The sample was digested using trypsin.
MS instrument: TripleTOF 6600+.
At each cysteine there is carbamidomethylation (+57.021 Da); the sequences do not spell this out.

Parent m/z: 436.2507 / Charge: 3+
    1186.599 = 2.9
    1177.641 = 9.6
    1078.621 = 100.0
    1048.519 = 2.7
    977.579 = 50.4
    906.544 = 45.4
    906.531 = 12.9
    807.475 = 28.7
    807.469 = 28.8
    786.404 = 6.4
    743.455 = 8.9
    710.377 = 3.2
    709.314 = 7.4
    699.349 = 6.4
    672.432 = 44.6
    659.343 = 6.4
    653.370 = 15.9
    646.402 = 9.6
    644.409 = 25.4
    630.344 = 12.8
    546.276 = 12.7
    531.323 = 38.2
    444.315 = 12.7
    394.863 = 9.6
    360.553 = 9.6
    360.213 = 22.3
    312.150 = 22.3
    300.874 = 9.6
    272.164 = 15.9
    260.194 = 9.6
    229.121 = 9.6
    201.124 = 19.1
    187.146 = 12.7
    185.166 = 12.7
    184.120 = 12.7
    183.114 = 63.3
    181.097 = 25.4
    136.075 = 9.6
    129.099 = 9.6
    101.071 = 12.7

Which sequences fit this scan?
EVTAVYIVERK
Match confidence: confident, 99%

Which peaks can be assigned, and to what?
136.075	immonium Y
201.124	a2
229.121	b2
360.213	y9+++
531.323	y4
644.409	y5
807.475	y6
906.544	y7
977.579	y8
1078.621	y9